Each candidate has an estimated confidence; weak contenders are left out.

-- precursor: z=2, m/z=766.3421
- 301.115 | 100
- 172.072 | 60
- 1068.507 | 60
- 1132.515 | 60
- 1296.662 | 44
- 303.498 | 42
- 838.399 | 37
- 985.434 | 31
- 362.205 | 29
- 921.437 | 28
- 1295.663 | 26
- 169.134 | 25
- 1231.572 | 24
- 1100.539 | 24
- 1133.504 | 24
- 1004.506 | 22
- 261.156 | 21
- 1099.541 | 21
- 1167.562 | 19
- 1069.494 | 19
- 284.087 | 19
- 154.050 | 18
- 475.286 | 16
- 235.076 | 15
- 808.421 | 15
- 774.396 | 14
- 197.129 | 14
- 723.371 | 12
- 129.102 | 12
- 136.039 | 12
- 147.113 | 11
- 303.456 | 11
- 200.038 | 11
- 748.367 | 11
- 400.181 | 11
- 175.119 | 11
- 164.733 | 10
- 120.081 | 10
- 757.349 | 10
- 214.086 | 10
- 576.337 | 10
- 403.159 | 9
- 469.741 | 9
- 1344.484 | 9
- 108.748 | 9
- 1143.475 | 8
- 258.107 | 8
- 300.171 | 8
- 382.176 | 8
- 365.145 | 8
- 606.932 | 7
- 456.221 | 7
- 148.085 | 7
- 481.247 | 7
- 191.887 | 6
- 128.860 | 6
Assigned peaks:
147.113,y1
261.156,y2
362.205,y3
475.286,y4
576.337,y5
723.371,y6
838.399,y7
985.434,y8
1231.572,y10
172.072,b2
301.115,b3
400.181,b4
129.102,y1-H2O
774.396,y7-CH4SO
921.437,y8-CH4SO
1068.507,y9-CH4SO
284.087,b3-NH3
382.176,b4-H2O
120.081,immonium F
Best match: NGEVFM(ox)DM(ox)TLTNK
Conf.: 99%
Formula: C63H102N16O24S2 | Calculated mass: 1530.6694 Da | Error: +0.1 ppm | Matched intensity: 47% | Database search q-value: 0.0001 | Precursor neutral mass: 1530.670 Da

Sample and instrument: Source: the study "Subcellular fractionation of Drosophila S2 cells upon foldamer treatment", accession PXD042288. The sample is from Drosophila melanogaster. Sample details: material: cultured cells; medium: Schneider's Drosophila medium; time: 48 h. Peptides were generated by digestion with trypsin. Fragmentation by HCD; spectra measured on Q Exactive HF.